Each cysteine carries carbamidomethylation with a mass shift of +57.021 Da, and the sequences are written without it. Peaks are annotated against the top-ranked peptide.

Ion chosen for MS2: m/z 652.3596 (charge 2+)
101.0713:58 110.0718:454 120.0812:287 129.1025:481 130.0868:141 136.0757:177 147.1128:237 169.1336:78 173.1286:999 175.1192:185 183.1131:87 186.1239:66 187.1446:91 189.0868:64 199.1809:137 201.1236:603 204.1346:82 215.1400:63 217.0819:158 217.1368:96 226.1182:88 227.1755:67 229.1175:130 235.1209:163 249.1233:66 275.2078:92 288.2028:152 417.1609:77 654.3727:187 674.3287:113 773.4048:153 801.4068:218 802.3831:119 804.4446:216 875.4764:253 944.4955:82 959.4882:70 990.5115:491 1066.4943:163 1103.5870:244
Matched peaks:
m/z 147.11: y1
m/z 275.21: y2
m/z 804.44: y7
m/z 875.48: y8
m/z 990.51: y9
m/z 1103.59: y10
m/z 201.12: b2
m/z 129.10: y1-H2O
m/z 130.09: y1-NH3
m/z 183.11: b2-H2O
m/z 173.13: a2
m/z 189.09: SE-CO internal
m/z 199.18: LL-CO internal
m/z 217.08: SE internal
m/z 227.18: LL internal
m/z 229.12: LD internal
m/z 417.16: ASEE internal
Peptide: SLLDASEEAIKK
Estimated probability: 99%
Next best: none close
Mods: none; Chemical formula: C56H98N14O21; Mass error: +1.2 ppm; Bonds covered: 6 of 11; Measured neutral mass: 1302.705 Da; Order taken from the database: S1-L2, S6-I10

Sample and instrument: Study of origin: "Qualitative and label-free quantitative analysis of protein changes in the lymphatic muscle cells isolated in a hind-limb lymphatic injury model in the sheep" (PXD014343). The sample derives from Ovis aries. Proteins were proteolysed with trypsin. The data come from Q Exactive.